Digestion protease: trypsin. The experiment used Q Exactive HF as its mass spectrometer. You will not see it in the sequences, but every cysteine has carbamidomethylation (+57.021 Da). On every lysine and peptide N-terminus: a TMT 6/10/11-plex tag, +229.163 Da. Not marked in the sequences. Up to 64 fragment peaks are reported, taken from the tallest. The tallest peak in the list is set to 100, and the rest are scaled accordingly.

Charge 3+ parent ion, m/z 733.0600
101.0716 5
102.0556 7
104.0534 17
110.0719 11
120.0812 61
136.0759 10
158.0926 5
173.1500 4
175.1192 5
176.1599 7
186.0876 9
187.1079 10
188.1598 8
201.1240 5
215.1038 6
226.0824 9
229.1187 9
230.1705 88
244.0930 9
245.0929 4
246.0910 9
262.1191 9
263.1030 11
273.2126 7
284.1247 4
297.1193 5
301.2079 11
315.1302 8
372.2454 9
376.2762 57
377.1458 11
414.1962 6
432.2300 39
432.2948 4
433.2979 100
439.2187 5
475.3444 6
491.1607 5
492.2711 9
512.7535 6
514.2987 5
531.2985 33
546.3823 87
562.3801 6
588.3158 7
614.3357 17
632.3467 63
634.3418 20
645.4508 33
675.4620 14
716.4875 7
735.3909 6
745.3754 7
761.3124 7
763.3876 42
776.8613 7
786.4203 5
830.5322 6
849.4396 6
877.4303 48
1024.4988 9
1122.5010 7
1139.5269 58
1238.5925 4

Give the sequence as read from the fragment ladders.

The neutral mass of the precursor (m/z 733.0600, 3+) is 2196.158 Da.

y series (read from the C-terminus; start 19.018, water plus a proton):
y1 376.2762: +357.2584 = K(+229.16)
y2 433.2979: +57.0217 = G
y3 546.3823: +113.0844 = L/I
y4 645.4508: +99.0685 = V
y5 716.4875: +71.0367 = A
y6 830.5322: +114.0447 = N
Subtract the last y ion from the whole peptide (MH+): 1366.63 = unidentified residues

b ions read from the N-terminal end; the starting point is a proton (1.007):
b2 432.2300: +431.2227 = tentatively A + M, or D + S, after taking off the terminal +229.16, order unknown
b3 531.2985: +99.0685 = V
b4 632.3467: +101.0482 = T
b5 763.3876: +131.0409 = M
b6 877.4303: +114.0427 = N
b7 1024.4988: +147.0685 = F
b8 1139.5269: +115.0281 = D
b9 1238.5925: +99.0656 = V

The complement of y 830.5322 lies 129.05 from b 1238.5925: E

So far the sequence reads {431.2227}VTMNFDVENAVLGK, with masses in place of the unread parts. Each L may be isoleucine.

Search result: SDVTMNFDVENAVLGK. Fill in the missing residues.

431.2227 = [TMT6plex]-SD (calculated 431.222)
The whole peptide comes to 2196.150 Da, against 2196.158 measured.

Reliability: very strong, 99%
Assigned peaks:
  102.0556 imm(E)
  104.0534 imm(M)
  120.0812 imm(F)
  158.0926 internal NA-CO
  186.0876 internal NA
  187.1079 internal DV-CO
  201.1240 internal VT
  215.1038 internal DV
  226.0824 internal EN-H2O
  229.1187 internal VE
  230.1705 whole tag
  244.0930 internal EN
  246.0910 internal MN
  262.1191 internal NF
  263.1030 internal FD
  297.1193 internal ENA-H2O
  315.1302 internal ENA
  376.2762 y1
  377.1458 internal NFD
  414.1962 internal VENA
  432.2300 b2
  433.2979 y2
  531.2985 b3
  546.3823 y3
  614.3357 b4-H2O
  632.3467 b4
  645.4508 y4
  716.4875 y5
  735.3909 a5
  745.3754 b5-H2O
  763.3876 b5
  830.5322 y6
  849.4396 a6
  877.4303 b6
  1024.4988 b7
  1122.5010 b8-NH3
  1139.5269 b8
  1238.5925 b9